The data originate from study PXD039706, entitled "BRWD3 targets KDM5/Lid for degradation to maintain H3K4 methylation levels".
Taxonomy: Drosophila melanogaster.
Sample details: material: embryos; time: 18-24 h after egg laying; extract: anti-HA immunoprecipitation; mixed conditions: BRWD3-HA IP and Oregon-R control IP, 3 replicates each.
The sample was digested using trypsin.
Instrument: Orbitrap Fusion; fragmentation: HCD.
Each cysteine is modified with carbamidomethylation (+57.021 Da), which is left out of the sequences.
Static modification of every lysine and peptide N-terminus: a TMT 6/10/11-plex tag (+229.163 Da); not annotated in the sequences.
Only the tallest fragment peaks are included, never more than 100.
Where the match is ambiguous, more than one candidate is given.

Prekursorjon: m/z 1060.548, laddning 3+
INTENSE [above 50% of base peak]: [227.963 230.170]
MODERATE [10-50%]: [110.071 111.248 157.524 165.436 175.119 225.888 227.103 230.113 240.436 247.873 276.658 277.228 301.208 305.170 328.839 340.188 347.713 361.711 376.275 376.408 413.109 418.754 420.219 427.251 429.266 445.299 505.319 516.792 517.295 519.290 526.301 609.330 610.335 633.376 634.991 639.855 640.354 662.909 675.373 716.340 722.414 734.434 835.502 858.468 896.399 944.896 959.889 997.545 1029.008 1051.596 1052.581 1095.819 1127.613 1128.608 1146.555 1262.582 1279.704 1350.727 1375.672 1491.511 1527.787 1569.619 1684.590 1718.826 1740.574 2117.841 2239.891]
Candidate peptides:
#1 AHNGIINTIDAIGGTQIDCGAPEIVTGSR, highly likely
Molecular formula: C131[13C]4H224N39[15N]O46S | Calculated mass: 3178.6244 Da | Cleavages seen: 12 of 28 | Residues the ladder does not order: H2-N3, N7-D10, I12-D18, C19-A21, P22-I24, T26-S28
Peaks accounted for: 110.07 -> immonium H, 175.12 -> y1, 230.17 -> whole tag, 276.66 -> b3²⁺, 301.21 -> b1, 305.17 -> b4²⁺, 340.19 -> internal PEI, 361.71 -> b5²⁺, 420.22 -> y4, 516.79 -> b8-H2O²⁺, 517.30 -> b8-H2O²⁺ iso1, 519.29 -> y5, 609.33 -> b4, 639.86 -> b10²⁺, 675.37 -> b11²⁺, 722.41 -> b5, 835.50 -> b6, 858.47 -> y8, 1146.56 -> y11